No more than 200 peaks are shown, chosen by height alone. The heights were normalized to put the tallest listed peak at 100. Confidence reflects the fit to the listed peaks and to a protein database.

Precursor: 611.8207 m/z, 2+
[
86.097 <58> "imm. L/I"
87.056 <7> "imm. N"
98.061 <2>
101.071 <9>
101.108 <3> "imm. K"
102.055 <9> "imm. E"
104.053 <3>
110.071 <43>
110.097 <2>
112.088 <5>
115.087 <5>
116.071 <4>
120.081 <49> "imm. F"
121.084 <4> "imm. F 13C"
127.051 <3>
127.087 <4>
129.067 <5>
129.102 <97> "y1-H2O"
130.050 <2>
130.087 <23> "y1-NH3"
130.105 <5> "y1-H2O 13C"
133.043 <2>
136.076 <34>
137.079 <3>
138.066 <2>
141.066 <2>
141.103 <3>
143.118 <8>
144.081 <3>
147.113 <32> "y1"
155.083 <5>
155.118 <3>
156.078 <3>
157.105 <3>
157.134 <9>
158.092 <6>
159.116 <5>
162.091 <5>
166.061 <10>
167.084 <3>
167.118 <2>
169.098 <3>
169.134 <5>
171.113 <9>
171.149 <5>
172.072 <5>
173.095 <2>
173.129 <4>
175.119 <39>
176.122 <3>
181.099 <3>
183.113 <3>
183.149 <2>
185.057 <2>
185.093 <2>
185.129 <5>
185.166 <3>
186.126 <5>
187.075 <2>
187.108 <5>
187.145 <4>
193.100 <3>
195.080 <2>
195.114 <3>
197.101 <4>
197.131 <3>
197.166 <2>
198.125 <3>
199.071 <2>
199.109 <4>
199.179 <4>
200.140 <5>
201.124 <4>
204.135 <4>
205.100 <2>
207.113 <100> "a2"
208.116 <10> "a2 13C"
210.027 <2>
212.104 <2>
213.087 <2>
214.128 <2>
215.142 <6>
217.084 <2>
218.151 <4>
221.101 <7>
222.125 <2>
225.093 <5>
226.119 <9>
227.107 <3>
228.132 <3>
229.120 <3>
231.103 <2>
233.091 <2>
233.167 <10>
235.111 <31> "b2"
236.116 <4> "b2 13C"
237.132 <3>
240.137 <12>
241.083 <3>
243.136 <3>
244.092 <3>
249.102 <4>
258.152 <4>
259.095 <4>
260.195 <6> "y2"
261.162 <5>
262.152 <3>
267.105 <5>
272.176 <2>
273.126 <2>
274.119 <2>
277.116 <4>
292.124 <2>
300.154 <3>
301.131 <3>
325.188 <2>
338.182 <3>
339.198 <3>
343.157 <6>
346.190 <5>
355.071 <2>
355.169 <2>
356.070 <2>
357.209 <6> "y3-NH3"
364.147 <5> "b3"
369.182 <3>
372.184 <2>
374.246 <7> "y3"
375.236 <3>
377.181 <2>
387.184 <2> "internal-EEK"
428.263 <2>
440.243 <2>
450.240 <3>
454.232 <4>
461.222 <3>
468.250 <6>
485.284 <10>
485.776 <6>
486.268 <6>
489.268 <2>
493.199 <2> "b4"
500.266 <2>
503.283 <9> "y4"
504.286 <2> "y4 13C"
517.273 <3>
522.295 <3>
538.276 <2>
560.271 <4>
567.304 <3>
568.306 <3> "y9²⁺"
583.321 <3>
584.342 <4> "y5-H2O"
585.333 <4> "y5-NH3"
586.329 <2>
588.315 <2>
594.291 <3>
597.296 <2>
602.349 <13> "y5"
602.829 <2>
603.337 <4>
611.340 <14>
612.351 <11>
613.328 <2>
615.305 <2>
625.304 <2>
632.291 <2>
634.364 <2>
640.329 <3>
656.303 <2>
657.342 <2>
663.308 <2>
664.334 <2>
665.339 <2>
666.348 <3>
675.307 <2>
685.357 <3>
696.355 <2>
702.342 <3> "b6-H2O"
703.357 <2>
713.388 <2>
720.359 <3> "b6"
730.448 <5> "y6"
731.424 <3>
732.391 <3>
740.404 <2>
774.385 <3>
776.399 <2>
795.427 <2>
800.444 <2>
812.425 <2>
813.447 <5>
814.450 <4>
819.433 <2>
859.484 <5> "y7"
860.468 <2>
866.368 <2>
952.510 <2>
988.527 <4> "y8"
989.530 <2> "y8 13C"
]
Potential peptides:
  SFEEKVENLK	0.99
Mods: none
Formula: C54H87N13O19
Precursor mass error: +2.2 ppm
Bonds covered: 9 of 9
Protein's organism: Mus musculus

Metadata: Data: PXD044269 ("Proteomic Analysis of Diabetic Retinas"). The analysed material came from Mus musculus. Sample details: strain: C57BL/6J; material: retina; extract: global proteome (no glycan enrichment). The digesting enzyme was trypsin. Acquisition details: instrument LTQ Orbitrap Velos, fragmentation HCD.